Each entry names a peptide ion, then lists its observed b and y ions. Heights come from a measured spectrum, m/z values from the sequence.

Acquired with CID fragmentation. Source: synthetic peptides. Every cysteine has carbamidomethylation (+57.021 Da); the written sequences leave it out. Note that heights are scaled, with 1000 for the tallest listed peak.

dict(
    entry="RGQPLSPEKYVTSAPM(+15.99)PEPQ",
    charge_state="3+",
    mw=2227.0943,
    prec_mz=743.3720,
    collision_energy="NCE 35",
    mass=[244.129,470.225,552.325,617.260,628.343,639.357,678.867,682.332,714.313,722.383,757.902,785.350,806.428,865.453,872.382,879.946,973.430,993.548,1041.520],
    i=[90,50,20,10,30,30,50,20,80,90,90,30,20,10,30,270,20,1000,70],
    label=["y2","y4","b5","y5","b11²⁺","b6","b12²⁺","y12²⁺","y6","b13²⁺","b14²⁺","y7","b15²⁺","b8","y8","b16²⁺","y9","b9","b19²⁺"]
)

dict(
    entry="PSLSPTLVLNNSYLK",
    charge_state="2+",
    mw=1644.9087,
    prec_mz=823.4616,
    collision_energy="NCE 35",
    mass=[260.197,298.176,385.208,423.260,482.261,510.292,583.309,624.335,631.361,674.877,696.393,731.419,738.378,774.935,795.461,851.462,908.545,950.531,1022.588,1063.615,1136.631,1164.662,1223.663,1261.715,1348.747,1386.726,1461.831,1499.810,1548.863],
    i=[30,40,150,40,30,40,50,90,150,110,120,70,240,20,270,520,110,390,30,130,30,70,30,1000,220,50,70,50,30],
    label=["y2","b3","b4","y3","b5","y4","b6","y5","y11²⁺","y12²⁺","b7","y13²⁺","y6","y14²⁺","b8","y7","b9","y8","b10","y9","b11","y10","b12","y11","y12","b13","y13","b14","y14"]
)

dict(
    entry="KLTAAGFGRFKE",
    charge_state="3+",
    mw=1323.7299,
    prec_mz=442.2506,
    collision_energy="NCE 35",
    mass=[148.060,242.186,276.155,318.677,392.211,414.271,420.722,423.224,451.764,456.240,485.308,491.759,525.298,542.330,589.346,598.825,636.346,783.415,840.436,911.473,982.510],
    i=[60,40,20,40,50,20,50,20,10,180,20,210,120,1000,480,890,150,40,80,50,20],
    label=["y1","b2","y2","y5²⁺","y6²⁺","b4","y7²⁺","y3","b9²⁺","y8²⁺","b5","y9²⁺","b10²⁺","b6","b11²⁺","y11²⁺","y5","y6","y7","y8","y9"]
)

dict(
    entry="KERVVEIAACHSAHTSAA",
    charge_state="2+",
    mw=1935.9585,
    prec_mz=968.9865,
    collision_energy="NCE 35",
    mass=[414.246,486.231,513.314,557.268,612.383,644.300,647.340,690.856,712.833,726.375,741.425,762.367,781.359,794.904,840.418,845.428,854.509,888.944,904.939,924.463,925.547,941.389,996.584,1012.427,1083.464,1156.614,1196.548,1293.673,1325.590,1380.705,1424.659,1451.742,1523.727],
    i=[20,61,10,41,71,82,20,31,20,41,204,20,316,510,163,275,255,122,306,1000,377,245,173,133,163,71,112,255,61,51,41,255,20],
    label=["b3","y5","b4","y6","b5","y7","b11²⁺","b12²⁺","y14²⁺","b13²⁺","b6","y15²⁺","y8","b14²⁺","y16²⁺","b15²⁺","b7","b16²⁺","y17²⁺","b17²⁺","b8","y9","b9","y10","y11","b10","y12","b11","y13","b12","y14","b13","y15"]
)